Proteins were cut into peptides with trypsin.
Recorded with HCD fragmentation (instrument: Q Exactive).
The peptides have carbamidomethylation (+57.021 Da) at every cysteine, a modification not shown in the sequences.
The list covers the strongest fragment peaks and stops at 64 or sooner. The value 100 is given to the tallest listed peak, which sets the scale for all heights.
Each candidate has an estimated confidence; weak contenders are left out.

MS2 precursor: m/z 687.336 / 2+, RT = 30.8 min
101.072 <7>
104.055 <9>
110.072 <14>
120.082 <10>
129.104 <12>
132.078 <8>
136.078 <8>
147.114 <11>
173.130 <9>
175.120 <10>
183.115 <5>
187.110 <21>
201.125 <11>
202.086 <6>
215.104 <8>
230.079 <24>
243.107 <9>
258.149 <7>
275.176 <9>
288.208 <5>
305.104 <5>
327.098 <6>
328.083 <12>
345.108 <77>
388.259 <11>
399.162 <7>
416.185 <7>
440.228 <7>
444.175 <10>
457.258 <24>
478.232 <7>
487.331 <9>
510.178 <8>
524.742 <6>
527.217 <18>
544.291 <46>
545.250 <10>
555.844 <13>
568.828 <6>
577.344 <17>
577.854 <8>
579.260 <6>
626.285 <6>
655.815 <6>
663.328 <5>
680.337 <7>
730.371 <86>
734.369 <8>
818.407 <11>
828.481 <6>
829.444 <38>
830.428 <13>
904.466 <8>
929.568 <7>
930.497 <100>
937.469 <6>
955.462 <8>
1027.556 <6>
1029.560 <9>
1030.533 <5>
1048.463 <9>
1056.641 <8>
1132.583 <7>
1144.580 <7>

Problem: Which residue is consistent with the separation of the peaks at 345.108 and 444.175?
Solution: The gap amounts to 99.067; the matching residue is valine (V) at residue mass 99.068.

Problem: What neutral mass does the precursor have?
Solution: 1372.657 Da, i.e. (m/z − 1.00728) × 2.

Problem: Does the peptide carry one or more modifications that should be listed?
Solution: No, none.

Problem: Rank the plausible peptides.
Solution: DNDVTVWSPQGR [99%]

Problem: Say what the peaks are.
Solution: y8 930.497; y6 730.371; b3 345.108; y5 544.291; y7 829.444; b2 230.079; y4 457.258; int(DV-CO) 187.110; b5-H2O 527.217; b3-NH3 328.083; int(VT) 201.125; b4 444.175; y1 175.120; int(VT-CO) 173.130; y9 1029.560; int(DV) 215.104; y4-NH3 440.228; y10 1144.580; a4 416.185; Imm-Q 101.072; b6-H2O 626.285; b3-H2O 327.098; a2 202.086; int(VT-H2O) 183.115

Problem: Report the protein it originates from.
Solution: Proteasome subunit alpha type-1 (PSMA1, P25786), residues 7 to 18.